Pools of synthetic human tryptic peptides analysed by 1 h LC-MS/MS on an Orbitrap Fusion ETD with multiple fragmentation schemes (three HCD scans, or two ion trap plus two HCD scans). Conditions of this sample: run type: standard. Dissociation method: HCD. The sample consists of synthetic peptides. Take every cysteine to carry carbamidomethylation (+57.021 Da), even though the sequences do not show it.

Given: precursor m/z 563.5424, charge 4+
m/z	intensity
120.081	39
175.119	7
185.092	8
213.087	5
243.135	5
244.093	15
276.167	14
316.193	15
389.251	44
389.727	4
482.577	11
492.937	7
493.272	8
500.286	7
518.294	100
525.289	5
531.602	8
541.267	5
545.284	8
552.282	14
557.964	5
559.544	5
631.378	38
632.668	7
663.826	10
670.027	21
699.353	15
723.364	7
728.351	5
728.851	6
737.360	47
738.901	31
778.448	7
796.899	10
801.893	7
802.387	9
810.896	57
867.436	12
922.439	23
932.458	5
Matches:
* DQINHTNVKEFFFLELTR | 0.99
Modified residues: none | Formula: C103H155N27O30 | Monoisotopic mass: 2250.1433 Da | Explained intensity: 77% | Bonds covered: 9 of 17 | Order taken from the database: D1-Q2, I3-V8, K9-F11
Assigned peaks: [(120.081, "Imm-F"), (175.119, "y1"), (243.135, "int. LE"), (244.093, "b2"), (276.167, "y2"), (316.193, "y5(2+)"), (389.251, "y3"), (389.727, "y6(2+)"), (500.286, "y4-18"), (518.294, "y4"), (552.282, "int. KEFF"), (631.378, "y5"), (663.826, "b11(2+)"), (670.027, "y16(3+)"), (728.351, "b12-18(2+)"), (728.851, "b12-17(2+)"), (737.360, "b12(2+)"), (778.448, "y6"), (801.893, "b13-18(2+)"), (802.387, "b13-17(2+)"), (810.896, "b13(2+)"), (867.436, "b14(2+)"), (922.439, "b8")]